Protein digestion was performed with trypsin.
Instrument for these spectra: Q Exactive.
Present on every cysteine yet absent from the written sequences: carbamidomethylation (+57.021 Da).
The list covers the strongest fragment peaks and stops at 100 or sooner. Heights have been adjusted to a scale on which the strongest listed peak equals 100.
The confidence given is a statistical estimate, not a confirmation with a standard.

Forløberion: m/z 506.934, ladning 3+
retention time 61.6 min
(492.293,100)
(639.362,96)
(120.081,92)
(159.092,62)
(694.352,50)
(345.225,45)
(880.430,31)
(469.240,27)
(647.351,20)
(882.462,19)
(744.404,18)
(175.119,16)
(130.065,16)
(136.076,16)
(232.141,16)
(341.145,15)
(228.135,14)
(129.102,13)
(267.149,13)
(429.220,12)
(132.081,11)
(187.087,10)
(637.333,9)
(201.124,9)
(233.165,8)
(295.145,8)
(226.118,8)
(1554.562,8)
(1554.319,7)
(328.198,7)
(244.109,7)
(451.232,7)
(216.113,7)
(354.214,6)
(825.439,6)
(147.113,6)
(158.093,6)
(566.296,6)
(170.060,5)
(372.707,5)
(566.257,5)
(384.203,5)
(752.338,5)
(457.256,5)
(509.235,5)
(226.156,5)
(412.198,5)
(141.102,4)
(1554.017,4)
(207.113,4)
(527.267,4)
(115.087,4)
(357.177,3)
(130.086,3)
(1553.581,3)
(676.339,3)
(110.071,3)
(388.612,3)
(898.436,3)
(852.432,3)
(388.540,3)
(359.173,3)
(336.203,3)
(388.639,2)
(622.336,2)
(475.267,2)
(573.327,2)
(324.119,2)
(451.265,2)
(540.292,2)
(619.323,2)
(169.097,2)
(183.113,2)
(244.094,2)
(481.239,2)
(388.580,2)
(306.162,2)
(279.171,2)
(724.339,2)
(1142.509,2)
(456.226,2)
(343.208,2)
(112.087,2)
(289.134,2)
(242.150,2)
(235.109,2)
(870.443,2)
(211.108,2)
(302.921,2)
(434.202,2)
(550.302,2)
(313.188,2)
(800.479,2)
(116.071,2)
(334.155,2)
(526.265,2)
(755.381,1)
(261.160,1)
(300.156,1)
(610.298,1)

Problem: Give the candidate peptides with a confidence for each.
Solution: KPQDPAGWFFLGR (prob. 99%)

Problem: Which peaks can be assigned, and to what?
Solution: 492.293 -> y(4), 639.362 -> y(5), 120.081 -> imm(F), 159.092 -> imm(W), 694.352 -> b(7), 345.225 -> y(3), 880.430 -> b(8), 469.240 -> b(4), 882.462 -> y(7), 175.119 -> y(1), 232.141 -> y(2), 341.145 -> internal-PQD, 267.149 -> internal-FF-CO, 637.333 -> b(6), 233.165 -> internal-FL-CO, 295.145 -> internal-FF, 226.118 -> b(4)-H2O++, 328.198 -> y(3)-NH3, 244.109 -> internal-GW, 451.232 -> b(4)-H2O, 216.113 -> internal-GW-CO, 354.214 -> b(3), 825.439 -> y(6), 158.093 -> y(1)-NH3, 566.296 -> b(5), 566.257 -> internal-PQDPAG, 509.235 -> internal-PQDPA, 226.156 -> b(2), 412.198 -> internal-PAGW, 676.339 -> b(7)-H2O, 852.432 -> a(8), 336.203 -> b(3)-H2O, 622.336 -> y(5)-NH3, 475.267 -> y(4)-NH3, 619.323 -> b(6)-H2O, 169.097 -> b(3)-NH3++, 244.094 -> internal-QD, 306.162 -> internal-WF-CO, 112.087 -> imm(R-NH3), 334.155 -> internal-WF, 261.160 -> internal-FL
Probable second peptide in the scan: DLQLAYAPPFNAAK [z=3] - 147.113 -> y(1), 357.177 -> b(3), 550.302 -> y(5), 647.351 -> y(6), 744.404 -> y(7)